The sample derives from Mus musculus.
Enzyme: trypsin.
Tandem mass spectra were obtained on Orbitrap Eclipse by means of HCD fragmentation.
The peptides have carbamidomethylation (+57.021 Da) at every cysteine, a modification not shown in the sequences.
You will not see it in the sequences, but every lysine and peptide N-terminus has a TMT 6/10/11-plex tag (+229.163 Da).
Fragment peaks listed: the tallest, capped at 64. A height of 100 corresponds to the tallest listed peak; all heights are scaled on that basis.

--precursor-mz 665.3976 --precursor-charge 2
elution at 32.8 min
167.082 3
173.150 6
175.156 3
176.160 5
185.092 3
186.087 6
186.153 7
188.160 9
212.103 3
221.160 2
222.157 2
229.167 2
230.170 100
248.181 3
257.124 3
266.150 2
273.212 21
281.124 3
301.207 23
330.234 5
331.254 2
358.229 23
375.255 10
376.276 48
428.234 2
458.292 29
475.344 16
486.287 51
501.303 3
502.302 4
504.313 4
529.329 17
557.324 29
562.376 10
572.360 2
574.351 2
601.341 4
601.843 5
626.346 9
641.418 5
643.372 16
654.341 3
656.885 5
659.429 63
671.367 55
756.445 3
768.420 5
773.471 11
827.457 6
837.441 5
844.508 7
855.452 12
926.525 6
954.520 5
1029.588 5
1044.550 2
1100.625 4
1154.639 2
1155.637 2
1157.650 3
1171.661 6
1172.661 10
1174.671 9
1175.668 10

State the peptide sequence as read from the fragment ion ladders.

With a charge of 2+, the precursor at m/z 665.3976 amounts to 1328.781 Da as a neutral molecule.

y series | from C-terminus | start H2O + H+ (19.018):
y1 376.276: +357.258 = K(+229.16)
y2 475.344: +99.068 = V
y3 562.376: +87.032 = S
y4 659.429: +97.053 = P
y5 773.471: +114.042 = N
y6 844.508: +71.037 = A
y8 1029.588: +185.080 = tentatively A + N, or G + Q, order unknown
The whole peptide (MH+) lies 300.20 above the last y ion, matching A with the terminal +229.16

b series, N-terminal end first, starting from the mass of a proton (1.007):
b1 301.207: +300.200 = A with the terminal +229.16
b2 358.229: +57.022 = G
b3 486.287: +128.058 = Q
b4 557.324: +71.037 = A
b5 671.367: +114.043 = N
b6 768.420: +97.053 = P
b7 855.452: +87.032 = S
b8 954.520: +99.068 = V
From the last b ion to the whole peptide (MH+ - H2O): 357.26 = K(+229.16)

The matched peptide reads AGQANPSVK and has a calculated mass of 1328.782 Da.

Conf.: confident
Ions assigned: 167.082 int PS-H2O; 185.092 int PS; 186.087 int GQ; 212.103 int NP; 230.170 cleaved tag; 257.124 int GQA; 273.212 a1; 301.207 b1; 330.234 a2; 358.229 b2; 376.276 y1; 458.292 a3; 475.344 y2; 486.287 b3; 529.329 a4; 557.324 b4; 562.376 y3; 641.418 y4-H2O; 643.372 a5; 654.341 b5-NH3; 656.885 p-NH3^2; 659.429 y4; 671.367 b5; 756.445 y5-NH3; 768.420 b6; 773.471 y5; 827.457 a7; 837.441 b7-H2O; 844.508 y6; 855.452 b7; 926.525 a8; 954.520 b8; 1029.588 y8